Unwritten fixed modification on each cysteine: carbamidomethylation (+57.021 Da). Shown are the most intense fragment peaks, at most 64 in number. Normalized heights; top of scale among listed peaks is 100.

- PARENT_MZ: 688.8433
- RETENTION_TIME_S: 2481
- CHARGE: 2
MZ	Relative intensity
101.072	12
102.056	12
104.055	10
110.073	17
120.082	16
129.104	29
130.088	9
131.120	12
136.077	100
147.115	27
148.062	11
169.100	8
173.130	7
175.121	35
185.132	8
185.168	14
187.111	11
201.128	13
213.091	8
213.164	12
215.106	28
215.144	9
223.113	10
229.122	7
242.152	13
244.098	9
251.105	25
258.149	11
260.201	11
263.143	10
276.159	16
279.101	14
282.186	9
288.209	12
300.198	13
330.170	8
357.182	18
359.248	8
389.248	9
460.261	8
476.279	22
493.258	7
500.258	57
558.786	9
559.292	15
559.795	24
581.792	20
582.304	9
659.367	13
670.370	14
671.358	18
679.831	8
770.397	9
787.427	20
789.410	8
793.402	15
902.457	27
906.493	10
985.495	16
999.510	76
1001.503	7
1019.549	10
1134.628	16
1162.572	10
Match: VDYPDQNWAIR, probability 99%
PTMs: none
Molecular formula: C62H89N17O19
Explained intensity: 42%
Cleavages seen: 8 of 10
Organism: Homo sapiens
Termini: one end was not made by the enzyme
Residues whose order the peaks leave open: V1-D2, N7-W8
What each peak is:
immonium Q: 101.07
immonium Y: 136.08
y(1): 175.12
a(2): 187.11
b(2): 215.11
y(2): 288.21
y(3): 359.25
y(8)++: 500.26
y(9)++: 581.79
y(5): 659.37
precursor-H2O++: 679.83
y(6)-NH3: 770.40
y(6): 787.43
y(7): 902.46
y(8): 999.51
y(9): 1162.57

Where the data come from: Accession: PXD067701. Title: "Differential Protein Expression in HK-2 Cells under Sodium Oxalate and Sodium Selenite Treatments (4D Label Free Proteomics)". The sample derives from Homo sapiens. The sample: strain: HK-2; material: cells. Protease: trypsin. Mass spectrometer: Q Exactive. Fragmentation method: HCD.